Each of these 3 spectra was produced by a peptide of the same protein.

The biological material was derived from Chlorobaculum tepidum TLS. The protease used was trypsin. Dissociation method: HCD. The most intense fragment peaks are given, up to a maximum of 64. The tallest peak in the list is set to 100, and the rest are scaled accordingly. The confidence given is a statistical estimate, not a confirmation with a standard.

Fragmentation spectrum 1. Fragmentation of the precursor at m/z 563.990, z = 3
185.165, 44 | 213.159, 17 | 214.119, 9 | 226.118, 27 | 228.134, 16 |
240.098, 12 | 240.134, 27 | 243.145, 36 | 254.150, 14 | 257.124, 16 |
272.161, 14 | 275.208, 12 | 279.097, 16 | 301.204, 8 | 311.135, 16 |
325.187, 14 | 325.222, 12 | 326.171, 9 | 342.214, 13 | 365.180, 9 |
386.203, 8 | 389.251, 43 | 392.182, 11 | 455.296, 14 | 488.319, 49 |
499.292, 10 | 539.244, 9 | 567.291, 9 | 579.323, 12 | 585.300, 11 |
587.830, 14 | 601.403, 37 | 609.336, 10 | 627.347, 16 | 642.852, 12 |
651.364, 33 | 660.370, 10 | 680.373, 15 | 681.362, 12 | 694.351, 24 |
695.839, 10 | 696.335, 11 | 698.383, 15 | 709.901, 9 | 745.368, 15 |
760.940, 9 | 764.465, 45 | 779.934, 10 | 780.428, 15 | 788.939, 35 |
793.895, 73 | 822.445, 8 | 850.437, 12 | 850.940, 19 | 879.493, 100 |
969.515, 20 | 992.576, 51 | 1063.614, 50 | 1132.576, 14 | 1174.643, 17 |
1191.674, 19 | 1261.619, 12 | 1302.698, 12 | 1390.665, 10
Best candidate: IGTVQQAIDYIVNKK
Confidence: very high
Assignments: y7 879.493; y8 992.576; y9 1063.614; y4 488.319; y6 764.465; IV-CO internal 185.165; y3 389.251; y5 601.403; NK internal 243.145; y14(2+) 788.939; y11-H2O(2+) 651.364; y10 1191.674; IV internal 213.159; y10-NH3 1174.643; QQ internal 257.124; DY internal 279.097; VQ internal 228.134; b6 627.347; b7 698.383; b7-H2O 680.373; y14-NH3(2+) 780.428; b3 272.161; IVNK internal 455.296; b3-H2O 254.150; y10-NH3(2+) 587.830; VNK internal 342.214; y2 275.208; y11-NH3 1302.698; b7-NH3 681.362; IDY internal 392.182; b5 499.292; y14-H2O(2+) 779.934; b6-H2O 609.336; y11(2+) 660.370; VN internal 214.119; y12(2+) 709.901; y5(2+) 301.204; GTVQ internal 386.203

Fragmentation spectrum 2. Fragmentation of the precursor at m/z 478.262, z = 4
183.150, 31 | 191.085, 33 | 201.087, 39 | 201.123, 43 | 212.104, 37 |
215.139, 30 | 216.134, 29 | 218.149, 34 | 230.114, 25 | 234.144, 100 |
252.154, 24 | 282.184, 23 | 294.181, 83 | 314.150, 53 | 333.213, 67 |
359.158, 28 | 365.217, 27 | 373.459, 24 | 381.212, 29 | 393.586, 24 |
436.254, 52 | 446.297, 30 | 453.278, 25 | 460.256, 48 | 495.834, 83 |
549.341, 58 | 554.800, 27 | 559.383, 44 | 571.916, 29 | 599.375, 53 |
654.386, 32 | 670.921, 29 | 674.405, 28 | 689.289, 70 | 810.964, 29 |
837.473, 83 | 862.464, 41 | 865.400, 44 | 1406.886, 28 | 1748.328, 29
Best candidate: MSAAEIKDKVYDIIVSK
Confidence: very high
Assignments: y2 234.144; y7 837.473; y3 333.213; y8-NH3(2+) 460.256; y5 559.383; SAA-H2O internal 212.104; a2 191.085; y11(2+) 654.386; y4-NH3(2+) 215.139; y4 446.297; y2-H2O 216.134; y14(2+) 810.964; SAAE internal 359.158; y6 674.405; SAA internal 230.114

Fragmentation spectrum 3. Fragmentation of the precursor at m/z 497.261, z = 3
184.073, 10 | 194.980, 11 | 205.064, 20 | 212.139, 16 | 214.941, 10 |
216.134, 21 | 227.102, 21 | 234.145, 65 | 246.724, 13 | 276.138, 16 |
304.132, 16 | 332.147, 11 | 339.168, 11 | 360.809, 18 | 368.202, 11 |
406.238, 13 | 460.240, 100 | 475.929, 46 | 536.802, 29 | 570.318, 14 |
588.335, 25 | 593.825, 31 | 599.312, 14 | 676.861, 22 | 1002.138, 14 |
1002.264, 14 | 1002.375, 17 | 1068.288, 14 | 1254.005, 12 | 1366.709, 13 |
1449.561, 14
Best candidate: M[+15.9949]GVNKDQIKPESK
Confidence: very high
Assignments: y4 460.240; y2 234.145; parent-CH4SO(3+) 475.929; y10(2+) 593.825; y9(2+) 536.802; y5 588.335; y2-H2O 216.134; PE internal 227.102; b2 205.064; a3 276.138; b3 304.132; y5-H2O 570.318; y7-H2O(2+) 406.238

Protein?
Acyl carrier protein (acpP, Q8KAN9).

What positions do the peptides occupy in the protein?
MSAAEIKDKVYDIIVSK (1-17), MGVNKDQIKPESK (18-30), IGTVQQAIDYIVNKK (65-79).

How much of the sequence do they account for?
Together they cover 45 out of 81 residues (56%).